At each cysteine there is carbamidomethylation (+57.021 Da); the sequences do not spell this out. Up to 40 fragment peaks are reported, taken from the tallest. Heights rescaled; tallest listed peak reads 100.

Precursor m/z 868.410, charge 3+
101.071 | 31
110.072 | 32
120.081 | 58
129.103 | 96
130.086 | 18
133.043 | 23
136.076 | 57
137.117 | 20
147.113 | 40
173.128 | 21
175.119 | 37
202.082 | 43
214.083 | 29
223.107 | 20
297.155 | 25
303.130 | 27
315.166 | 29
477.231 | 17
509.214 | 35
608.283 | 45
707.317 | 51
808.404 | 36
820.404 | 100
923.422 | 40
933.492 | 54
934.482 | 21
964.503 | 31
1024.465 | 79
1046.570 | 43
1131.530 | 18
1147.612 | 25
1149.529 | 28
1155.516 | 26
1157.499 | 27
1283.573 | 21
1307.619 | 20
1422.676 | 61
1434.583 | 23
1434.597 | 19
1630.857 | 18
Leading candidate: DDANDAGGKHSLDCTLILTEGDSAK
Posterior probability: 90%
Formula: C105H171N31O44S; Protein: DNA topoisomerase 2-beta (TOP2B, O42131); Protein's organism: Gallus gallus; Neutral mass: 2602.208 Da; Peptide ends: one end was not made by the enzyme; Stretches of unproven order: D1-L12, D13-C14, T19-E20, G21-A24
What each peak is:
101.071 | 31 <?>
110.072 | 32 <H immonium>
120.081 | 58 <?>
129.103 | 96 <y1-H2O>
130.086 | 18 <y1-NH3>
133.043 | 23 <C(cam) immonium>
136.076 | 57 <?>
137.117 | 20 <?>
147.113 | 40 <y1>
173.128 | 21 <?>
175.119 | 37 <?>
202.082 | 43 <?>
214.083 | 29 <?>
223.107 | 20 <?>
297.155 | 25 <?>
303.130 | 27 <?>
315.166 | 29 <?>
477.231 | 17 <y5>
509.214 | 35 <?>
608.283 | 45 <?>
707.317 | 51 <y7>
808.404 | 36 <?>
820.404 | 100 <y8>
923.422 | 40 <?>
933.492 | 54 <y9>
934.482 | 21 <?>
964.503 | 31 <?>
1024.465 | 79 <?>
1046.570 | 43 <y10>
1131.530 | 18 <?>
1147.612 | 25 <y11>
1149.529 | 28 <?>
1155.516 | 26 <?>
1157.499 | 27 <?>
1283.573 | 21 <?>
1307.619 | 20 <?>
1422.676 | 61 <y13>
1434.583 | 23 <?>
1434.597 | 19 <?>
1630.857 | 18 <?>

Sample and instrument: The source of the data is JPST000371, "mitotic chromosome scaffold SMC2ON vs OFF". The specimen is from Gallus gallus. Sample details: material: mitotic chromosome scaffold; silac mix: SMC2 on versus SMC2 off. The protease used was trypsin. MS used: LTQ Orbitrap Velos.